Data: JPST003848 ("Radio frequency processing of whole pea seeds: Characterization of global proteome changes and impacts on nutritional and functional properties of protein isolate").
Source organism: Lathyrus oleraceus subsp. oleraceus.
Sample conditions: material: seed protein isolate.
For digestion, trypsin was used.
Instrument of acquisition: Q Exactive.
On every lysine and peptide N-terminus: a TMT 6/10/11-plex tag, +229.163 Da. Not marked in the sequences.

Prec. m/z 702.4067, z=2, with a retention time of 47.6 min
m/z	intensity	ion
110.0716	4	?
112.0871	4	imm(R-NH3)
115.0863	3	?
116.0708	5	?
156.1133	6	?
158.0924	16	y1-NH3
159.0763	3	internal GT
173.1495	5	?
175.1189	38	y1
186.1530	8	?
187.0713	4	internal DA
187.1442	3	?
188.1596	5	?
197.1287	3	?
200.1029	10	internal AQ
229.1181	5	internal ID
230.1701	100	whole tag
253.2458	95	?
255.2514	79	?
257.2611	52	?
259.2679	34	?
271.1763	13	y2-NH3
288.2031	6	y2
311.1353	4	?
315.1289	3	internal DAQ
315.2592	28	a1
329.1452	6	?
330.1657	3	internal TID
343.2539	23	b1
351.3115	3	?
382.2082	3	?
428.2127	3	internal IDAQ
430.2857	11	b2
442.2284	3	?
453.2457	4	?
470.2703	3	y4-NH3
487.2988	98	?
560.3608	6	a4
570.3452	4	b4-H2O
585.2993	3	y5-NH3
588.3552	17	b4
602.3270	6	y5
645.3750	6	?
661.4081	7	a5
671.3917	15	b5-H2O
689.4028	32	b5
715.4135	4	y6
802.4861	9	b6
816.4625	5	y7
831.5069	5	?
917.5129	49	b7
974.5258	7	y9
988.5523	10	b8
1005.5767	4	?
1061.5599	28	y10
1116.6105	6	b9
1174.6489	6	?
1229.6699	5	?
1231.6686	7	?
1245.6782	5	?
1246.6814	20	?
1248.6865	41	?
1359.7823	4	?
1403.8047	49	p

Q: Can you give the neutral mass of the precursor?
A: 1402.799 Da; that is (m/z − 1.00728) times 2.

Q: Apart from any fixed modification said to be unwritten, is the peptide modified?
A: None.

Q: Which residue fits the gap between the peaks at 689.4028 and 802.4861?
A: A difference of 113.0833 is observed; it matches leucine or isoleucine (L/I), residue mass 113.0841.

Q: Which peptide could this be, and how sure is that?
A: ISGTTIDAQLR (firm)

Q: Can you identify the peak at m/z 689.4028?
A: m/z 689.4028 is identified as b5, representing the first 5 residues (ISGTT), charge 1+.

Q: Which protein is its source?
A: Formate dehydrogenase, mitochondrial (KIW84_011479, A0A9D5BF15, Pisum sativum), residues 332 to 342; it is shared, with other genes numbering 1.